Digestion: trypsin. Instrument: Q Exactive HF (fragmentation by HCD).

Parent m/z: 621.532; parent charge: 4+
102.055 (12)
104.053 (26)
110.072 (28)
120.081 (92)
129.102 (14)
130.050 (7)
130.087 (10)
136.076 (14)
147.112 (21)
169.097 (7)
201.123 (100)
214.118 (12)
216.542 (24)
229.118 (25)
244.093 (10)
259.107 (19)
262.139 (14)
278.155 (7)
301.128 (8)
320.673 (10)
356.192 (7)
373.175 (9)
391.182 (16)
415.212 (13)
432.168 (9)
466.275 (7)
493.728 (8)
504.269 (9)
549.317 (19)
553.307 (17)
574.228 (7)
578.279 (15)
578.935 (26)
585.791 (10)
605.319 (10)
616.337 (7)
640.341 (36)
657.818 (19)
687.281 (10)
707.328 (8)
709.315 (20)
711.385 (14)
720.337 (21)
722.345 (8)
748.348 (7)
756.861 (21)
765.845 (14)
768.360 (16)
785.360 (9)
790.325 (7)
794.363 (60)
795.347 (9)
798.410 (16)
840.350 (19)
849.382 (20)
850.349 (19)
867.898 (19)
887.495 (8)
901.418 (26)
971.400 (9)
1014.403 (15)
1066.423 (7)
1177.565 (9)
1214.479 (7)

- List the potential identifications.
  1) VNEAQYRSHLANEMMMYHMK - 0.99

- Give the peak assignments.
  147.112 = y1, 278.155 = y2, 415.212 = y3, 578.279 = y4, 709.315 = y5, 840.350 = y6, 971.400 = y7, 1214.479 = y9, 795.347 = y19 3+, 214.118 = b2, 756.861 = b13 2+, 129.102 = y1-H2O, 130.087 = y1-NH3, 748.348 = b13-NH3 2+, 432.168 = internal-MYH, 102.055 = imm(E), 104.053 = imm(M), 110.072 = imm(H), 136.076 = imm(Y)

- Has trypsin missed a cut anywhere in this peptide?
  Missed after R7; count 1.

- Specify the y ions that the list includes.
  y1, y2, y3, y4, y5, y6, y7, y9 and y19.